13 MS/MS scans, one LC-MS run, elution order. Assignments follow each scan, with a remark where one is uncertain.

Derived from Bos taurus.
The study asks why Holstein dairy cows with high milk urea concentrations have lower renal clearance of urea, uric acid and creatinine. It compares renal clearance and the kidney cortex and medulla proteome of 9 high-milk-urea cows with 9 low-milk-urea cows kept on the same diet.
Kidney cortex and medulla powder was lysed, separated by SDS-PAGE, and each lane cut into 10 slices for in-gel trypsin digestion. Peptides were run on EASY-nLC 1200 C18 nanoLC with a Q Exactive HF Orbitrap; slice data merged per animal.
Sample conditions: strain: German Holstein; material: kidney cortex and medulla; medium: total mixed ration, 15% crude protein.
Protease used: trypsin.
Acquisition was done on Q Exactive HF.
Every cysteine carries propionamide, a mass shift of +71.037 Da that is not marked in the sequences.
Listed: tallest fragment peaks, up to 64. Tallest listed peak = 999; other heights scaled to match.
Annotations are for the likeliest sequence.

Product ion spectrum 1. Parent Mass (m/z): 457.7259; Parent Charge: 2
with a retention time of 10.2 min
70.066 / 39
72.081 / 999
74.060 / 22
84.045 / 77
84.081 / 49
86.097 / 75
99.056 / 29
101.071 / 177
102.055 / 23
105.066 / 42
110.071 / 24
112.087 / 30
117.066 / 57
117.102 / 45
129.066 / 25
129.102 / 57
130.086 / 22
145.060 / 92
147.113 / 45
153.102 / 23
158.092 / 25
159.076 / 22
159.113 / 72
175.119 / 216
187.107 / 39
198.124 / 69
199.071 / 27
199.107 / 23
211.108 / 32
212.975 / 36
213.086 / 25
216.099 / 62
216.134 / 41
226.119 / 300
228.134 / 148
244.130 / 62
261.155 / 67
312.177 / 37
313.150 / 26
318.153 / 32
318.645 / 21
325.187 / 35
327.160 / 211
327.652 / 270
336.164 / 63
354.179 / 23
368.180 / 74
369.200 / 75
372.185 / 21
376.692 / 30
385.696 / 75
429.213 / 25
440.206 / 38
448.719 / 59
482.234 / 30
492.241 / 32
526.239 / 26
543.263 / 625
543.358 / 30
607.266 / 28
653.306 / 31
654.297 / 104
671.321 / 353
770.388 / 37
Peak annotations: 72.081 imm. V; 543.263 y5; 671.321 y6; 226.119 b3-H2O; 327.652 y6-NH3^2; 175.119 y1; 327.160 y6-H2O^2; 101.071 imm. Q; 228.134 VQ internal; 654.297 y6-NH3; 145.060 b2; 84.045 imm. Q-NH3; 369.200 y3; 385.696 y7^2; 159.113 SV-CO internal; 336.164 y6^2; 244.130 b3; 216.099 QS internal; 448.719 prec-H2O^2; 117.066 a2; 216.134 a3; 187.107 SV internal; 770.388 y7; 312.177 y2; 653.306 y6-H2O; 376.692 y7-H2O^2; 112.087 imm. R-NH3; 526.239 y5-NH3; 429.213 y8^2; 158.092 y1-NH3; 110.071 imm. H; 354.179 b4-H2O; 372.185 b4
Assignment: GSVQSSGHR
Conf.: high
Precursor mass error: +0.7 ppm
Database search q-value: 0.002
Taxon: Bos taurus

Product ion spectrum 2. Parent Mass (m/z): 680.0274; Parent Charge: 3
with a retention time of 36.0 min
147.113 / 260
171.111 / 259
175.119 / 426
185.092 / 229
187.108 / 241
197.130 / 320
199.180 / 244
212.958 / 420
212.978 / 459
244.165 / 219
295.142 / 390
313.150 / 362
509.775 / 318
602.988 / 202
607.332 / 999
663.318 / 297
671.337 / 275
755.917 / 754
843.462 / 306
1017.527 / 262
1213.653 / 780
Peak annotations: 607.332 y12^2; 1213.653 y12; 755.917 y15^2; 175.119 y1; 295.142 PSQ-H2O internal; 313.150 PSQ internal; 197.130 VP internal; 843.462 y8; 1017.527 y10; 187.108 a2; 185.092 PS internal
Assignment: DVPSQPTVPVSSPSTAKPSR isolated at M+1
Conf.: fairly high
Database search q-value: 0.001
Taxon: Bos taurus

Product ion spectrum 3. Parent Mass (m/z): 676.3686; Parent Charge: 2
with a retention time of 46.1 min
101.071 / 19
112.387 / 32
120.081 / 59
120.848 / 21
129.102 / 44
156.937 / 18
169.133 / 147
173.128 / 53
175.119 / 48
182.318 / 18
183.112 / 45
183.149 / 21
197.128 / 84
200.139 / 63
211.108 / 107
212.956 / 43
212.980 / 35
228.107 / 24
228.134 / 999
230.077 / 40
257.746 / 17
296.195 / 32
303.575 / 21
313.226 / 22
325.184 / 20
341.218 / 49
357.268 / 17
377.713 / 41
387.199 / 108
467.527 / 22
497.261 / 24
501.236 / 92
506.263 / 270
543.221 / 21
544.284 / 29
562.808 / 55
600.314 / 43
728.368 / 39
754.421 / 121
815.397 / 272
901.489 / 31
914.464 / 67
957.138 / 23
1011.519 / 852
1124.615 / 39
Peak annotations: 228.134 b2; 1011.519 y9; 815.397 y7; 506.263 y9^2; 169.133 PV-CO internal; 387.199 y3; 211.108 b2-NH3; 501.236 y4; 197.128 PV internal; 914.464 y8; 200.139 a2; 562.808 y10^2; 341.218 b3; 600.314 y5; 728.368 y6; 1124.615 y10; 497.261 y9-H2O^2; 313.226 a3; 325.184 NIP internal; 101.071 imm. Q
Assignment: LNIPVSQVNPRD
Conf.: high
Precursor mass error: -2.2 ppm
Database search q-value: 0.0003

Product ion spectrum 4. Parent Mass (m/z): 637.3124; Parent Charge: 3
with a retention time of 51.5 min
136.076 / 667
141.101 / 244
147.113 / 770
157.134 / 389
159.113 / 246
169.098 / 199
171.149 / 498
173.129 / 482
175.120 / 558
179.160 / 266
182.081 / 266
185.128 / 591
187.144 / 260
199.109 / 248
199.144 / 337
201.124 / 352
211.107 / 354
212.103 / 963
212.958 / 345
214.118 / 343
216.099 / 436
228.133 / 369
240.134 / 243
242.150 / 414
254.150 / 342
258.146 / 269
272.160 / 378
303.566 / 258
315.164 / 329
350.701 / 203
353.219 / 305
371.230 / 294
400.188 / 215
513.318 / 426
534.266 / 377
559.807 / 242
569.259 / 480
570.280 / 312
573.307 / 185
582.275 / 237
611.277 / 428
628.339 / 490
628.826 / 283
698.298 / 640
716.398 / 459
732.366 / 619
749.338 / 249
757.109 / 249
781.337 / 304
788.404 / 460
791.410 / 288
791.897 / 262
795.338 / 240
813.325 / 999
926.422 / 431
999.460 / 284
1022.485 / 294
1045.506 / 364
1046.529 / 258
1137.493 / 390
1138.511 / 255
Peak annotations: 813.325 y7; 147.113 y1; 698.298 y6; 185.128 b2; 569.259 y10^2; 926.422 y8; 611.277 y5; 1137.493 y10; 157.134 a2; 272.160 b3; 254.150 b3-H2O; 353.219 b4-H2O; 371.230 b4; 258.146 ASV internal; 240.134 ASV-H2O internal
Assignment: LASVLGTEPNLDSEM(ox)TSK isolated at M+2
Conf.: high
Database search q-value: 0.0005
Taxon: Bos taurus

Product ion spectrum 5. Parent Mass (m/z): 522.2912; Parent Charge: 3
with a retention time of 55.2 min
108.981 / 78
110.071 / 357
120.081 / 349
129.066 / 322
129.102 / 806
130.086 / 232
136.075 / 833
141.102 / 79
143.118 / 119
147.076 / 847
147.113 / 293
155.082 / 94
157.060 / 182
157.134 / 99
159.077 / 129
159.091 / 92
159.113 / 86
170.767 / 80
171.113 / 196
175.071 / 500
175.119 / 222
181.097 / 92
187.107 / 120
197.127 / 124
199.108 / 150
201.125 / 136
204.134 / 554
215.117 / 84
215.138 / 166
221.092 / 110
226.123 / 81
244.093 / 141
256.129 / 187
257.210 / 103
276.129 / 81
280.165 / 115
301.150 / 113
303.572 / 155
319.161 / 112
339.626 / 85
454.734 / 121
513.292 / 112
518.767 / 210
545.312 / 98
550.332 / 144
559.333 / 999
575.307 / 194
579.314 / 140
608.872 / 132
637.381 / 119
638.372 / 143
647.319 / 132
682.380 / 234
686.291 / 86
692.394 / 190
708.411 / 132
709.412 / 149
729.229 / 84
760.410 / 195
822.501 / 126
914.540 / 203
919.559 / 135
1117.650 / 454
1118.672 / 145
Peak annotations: 559.333 y10^2; 147.076 a2; 129.102 y1-H2O; 204.134 y2; 175.071 b2; 1117.650 y10; 120.081 imm. F; 147.113 y1; 130.086 y1-NH3; 171.113 PT-CO internal; 692.394 y6; 157.060 b2-H2O; 199.108 PT internal; 550.332 y10-H2O^2; 244.093 b3-H2O; 579.314 y5; 201.125 TV internal; 919.559 y8; 608.872 y11^2; 197.127 VP internal; 187.107 y2-NH3; 301.150 y3-H2O; 319.161 y3; 181.097 PT-H2O internal
Assignment: SSSSVPTVKLFIDGK
Conf.: high
Precursor mass error: +0.6 ppm
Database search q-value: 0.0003
Taxon: Bos taurus

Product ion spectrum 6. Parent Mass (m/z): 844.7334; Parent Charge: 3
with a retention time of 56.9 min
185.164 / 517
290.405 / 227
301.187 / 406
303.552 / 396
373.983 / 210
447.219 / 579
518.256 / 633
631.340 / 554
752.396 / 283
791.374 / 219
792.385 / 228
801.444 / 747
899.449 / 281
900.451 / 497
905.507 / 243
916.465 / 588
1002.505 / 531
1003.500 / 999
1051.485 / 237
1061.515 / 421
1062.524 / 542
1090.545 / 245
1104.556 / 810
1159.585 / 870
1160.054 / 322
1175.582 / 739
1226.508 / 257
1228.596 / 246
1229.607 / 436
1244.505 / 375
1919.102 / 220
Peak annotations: 1003.500 y10; 1104.556 y11; 801.444 y8; 1175.582 y12; 518.256 y5; 916.465 y9; 447.219 y4; 631.340 y6; 1244.505 b15; 899.449 y9-NH3; 1226.508 b15-H2O
Assignment: VSSSSGGYGGGYGGALATSDGLLAGNEK
Conf.: fairly high
Precursor mass error: +0.3 ppm
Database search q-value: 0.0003
Taxon: Bos taurus

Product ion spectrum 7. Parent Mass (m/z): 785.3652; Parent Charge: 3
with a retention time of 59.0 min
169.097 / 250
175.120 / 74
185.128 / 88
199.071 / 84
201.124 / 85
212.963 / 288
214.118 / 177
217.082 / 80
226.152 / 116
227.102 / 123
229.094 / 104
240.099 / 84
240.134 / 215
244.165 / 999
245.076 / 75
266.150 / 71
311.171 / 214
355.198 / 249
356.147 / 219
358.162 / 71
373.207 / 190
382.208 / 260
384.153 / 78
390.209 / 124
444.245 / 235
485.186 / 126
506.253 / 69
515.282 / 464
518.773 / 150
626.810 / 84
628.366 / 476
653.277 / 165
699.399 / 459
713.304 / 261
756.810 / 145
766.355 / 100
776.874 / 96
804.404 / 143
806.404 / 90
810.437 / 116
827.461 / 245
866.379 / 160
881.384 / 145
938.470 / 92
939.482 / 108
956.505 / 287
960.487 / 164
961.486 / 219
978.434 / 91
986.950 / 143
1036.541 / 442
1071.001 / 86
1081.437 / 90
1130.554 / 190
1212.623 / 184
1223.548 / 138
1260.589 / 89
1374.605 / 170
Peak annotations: 244.165 y2; 628.366 y6; 515.282 y5; 699.399 y7; 956.505 y9; 382.208 b5; 169.097 AP internal; 355.198 y3-H2O; 827.461 y8; 444.245 y4; 356.147 PEE internal; 240.134 AAP internal; 311.171 b4; 373.207 y3; 1130.554 y10; 214.118 b3; 653.277 PAPEEE internal; 866.379 b9; 1223.548 b12; 485.186 PEEE internal; 227.102 PE internal; 226.152 y2-H2O; 810.437 y8-NH3; 939.482 y9-NH3; 185.128 AL internal; 217.082 DE-CO internal; 245.076 DE internal; 266.150 PAP internal; 358.162 ELD internal
Assignment: AAAPAPEEELDECEQALAAEPK isolated at M+1
Conf.: high
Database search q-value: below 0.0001

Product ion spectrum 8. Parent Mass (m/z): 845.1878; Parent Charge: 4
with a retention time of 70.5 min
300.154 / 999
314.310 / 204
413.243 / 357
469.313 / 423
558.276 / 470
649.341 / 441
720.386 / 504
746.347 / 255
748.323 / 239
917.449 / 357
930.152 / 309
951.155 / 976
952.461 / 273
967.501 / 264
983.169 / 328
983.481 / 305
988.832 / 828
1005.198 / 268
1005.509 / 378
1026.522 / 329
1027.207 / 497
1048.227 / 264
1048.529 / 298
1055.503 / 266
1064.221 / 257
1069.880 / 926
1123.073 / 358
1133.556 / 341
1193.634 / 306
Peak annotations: 300.154 b3; 951.155 y26^3; 988.832 y27^3; 720.386 y7; 558.276 b10-NH3^2; 649.341 y6; 1123.073 y21^2; 413.243 b4; 917.449 y25^3; 1026.522 y28^3; 1048.529 b29^3
Assignment: GIEILTDM(ox)SRPVELSDRETLLNSAATSLNSK isolated at M+1
Conf.: fairly high
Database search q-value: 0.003
Taxon: Bos taurus

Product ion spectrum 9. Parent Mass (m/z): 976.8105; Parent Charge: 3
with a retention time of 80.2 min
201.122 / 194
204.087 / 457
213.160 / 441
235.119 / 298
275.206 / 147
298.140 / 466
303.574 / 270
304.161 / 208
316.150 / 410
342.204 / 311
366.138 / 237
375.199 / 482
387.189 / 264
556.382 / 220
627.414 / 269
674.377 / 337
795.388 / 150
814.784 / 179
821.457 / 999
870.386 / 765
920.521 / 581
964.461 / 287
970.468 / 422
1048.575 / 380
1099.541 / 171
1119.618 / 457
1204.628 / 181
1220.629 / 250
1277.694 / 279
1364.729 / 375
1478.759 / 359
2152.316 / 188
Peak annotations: 821.457 y7; 920.521 y8; 375.199 y3; 298.140 b3-H2O; 1119.618 y10; 213.160 LV internal; 970.468 prec-H2O^3; 316.150 b3; 1048.575 y9; 1364.729 y13; 1478.759 y14; 674.377 y6; 1277.694 y12; 387.189 b4; 304.161 y2; 201.122 SL internal
Assignment: DSLASTSSDSLGSLQNSGTAQVFSLVAER isolated at M+1
Conf.: fairly high
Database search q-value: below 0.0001
Taxon: Bos taurus

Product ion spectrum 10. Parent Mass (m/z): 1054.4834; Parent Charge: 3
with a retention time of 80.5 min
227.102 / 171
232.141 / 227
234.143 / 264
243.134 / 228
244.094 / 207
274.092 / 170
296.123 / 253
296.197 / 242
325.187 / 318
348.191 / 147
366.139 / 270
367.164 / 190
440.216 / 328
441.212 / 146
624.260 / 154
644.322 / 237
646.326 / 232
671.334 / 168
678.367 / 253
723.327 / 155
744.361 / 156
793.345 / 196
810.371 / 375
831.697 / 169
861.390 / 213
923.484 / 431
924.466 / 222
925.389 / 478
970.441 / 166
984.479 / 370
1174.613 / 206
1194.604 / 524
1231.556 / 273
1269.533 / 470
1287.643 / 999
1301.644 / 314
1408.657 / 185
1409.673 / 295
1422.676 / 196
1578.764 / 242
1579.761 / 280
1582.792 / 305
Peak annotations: 925.389 y8; 1269.533 y11; 923.484 b8; 810.371 y7; 325.187 PVQ internal; 234.143 y2; 243.134 b2; 861.390 y8-CH4SO; 793.345 y7-NH3; 723.327 y6; 624.260 y5; 348.191 y3
Assignment: ELLENPVQPINDMSYFGCLDSVM(ox)ENSK isolated at M+2
Conf.: medium

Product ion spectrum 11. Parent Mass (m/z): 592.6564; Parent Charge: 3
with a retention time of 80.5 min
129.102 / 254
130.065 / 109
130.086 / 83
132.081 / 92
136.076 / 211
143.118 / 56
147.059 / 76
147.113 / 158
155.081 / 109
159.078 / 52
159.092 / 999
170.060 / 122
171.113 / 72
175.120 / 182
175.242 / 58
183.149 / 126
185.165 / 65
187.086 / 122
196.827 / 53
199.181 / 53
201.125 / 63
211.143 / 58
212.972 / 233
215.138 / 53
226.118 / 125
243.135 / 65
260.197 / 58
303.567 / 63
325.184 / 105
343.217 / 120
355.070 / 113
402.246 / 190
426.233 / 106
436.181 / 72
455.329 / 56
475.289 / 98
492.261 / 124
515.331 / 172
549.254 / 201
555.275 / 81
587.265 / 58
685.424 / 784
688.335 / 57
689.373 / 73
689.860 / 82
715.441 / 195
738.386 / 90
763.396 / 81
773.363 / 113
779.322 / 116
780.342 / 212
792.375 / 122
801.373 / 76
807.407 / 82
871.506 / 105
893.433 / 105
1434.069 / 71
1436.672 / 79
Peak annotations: 159.092 imm. W; 685.424 y6; 129.102 y1-H2O; 147.113 y1; 343.217 y6^2; 773.363 b7-H2O; 426.233 PINT internal; 871.506 y7; 475.289 y4; 130.086 y1-NH3; 260.197 y2
Assignment: FTCPLTGLWPINTLK isolated at M+1
Conf.: fairly high
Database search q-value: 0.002
Taxon: Bos taurus

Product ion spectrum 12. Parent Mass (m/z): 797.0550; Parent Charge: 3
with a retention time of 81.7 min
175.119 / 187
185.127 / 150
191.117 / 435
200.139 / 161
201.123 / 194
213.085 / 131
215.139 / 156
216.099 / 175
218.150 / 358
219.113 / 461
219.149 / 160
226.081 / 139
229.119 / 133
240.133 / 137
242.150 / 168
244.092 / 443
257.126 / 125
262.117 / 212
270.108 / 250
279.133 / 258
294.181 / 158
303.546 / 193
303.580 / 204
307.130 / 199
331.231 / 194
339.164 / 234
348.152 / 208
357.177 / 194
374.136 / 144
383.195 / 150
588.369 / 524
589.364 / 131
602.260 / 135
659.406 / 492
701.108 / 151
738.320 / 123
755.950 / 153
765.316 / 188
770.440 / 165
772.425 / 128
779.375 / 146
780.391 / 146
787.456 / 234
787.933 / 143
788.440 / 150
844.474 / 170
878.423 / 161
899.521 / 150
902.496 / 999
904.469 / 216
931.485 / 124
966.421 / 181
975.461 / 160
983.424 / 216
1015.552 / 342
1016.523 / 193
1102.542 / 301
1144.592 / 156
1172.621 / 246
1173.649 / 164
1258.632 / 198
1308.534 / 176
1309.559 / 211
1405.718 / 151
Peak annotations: 902.496 y9; 588.369 y6; 659.406 y7; 219.113 b2; 191.117 a2; 218.150 y2; 339.164 NEL-H2O internal; 787.456 y8; 983.424 b8; 348.152 b3; 331.231 y3; 357.177 NEL internal; 201.123 y2-NH3; 966.421 b8-NH3; 216.099 AGS internal; 770.440 y8-NH3; 200.139 y2-H2O; 1405.718 y13
Assignment: AFEFNM(ox)QVFNELDQAGSLLAK isolated at M+1
Conf.: fairly high
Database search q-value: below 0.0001
Taxon: Bos taurus

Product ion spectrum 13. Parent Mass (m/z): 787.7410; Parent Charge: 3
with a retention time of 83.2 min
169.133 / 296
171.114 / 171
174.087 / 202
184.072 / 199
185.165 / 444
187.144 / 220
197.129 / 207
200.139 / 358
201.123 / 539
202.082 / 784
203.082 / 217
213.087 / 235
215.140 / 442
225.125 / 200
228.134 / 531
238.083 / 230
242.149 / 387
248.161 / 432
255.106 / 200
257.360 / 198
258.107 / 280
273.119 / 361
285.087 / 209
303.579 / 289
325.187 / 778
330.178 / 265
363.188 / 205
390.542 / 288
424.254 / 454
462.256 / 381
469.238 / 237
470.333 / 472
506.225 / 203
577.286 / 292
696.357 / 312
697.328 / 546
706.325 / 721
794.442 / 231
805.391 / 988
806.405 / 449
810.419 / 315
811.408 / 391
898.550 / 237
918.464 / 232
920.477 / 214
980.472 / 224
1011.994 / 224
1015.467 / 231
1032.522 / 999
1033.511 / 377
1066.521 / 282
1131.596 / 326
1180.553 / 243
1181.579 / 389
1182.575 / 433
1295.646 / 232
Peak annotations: 1032.522 y9; 805.391 y7; 202.082 b2; 325.187 PVQ internal; 706.325 y6; 424.254 PVQV internal; 248.161 y2; 462.256 y4; 273.119 b3; 1131.596 y10; 696.357 b7; 577.286 y5; 469.238 b5; 918.464 y8; 920.477 b9-NH3; 363.188 y3; 506.225 EYVN internal; 174.087 a2; 255.106 b3-H2O; 184.072 b2-H2O
Assignment: NSAPVQVLQEYVNLVEDVDTK isolated at M+1
Conf.: high
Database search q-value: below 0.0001
Taxon: Bos taurus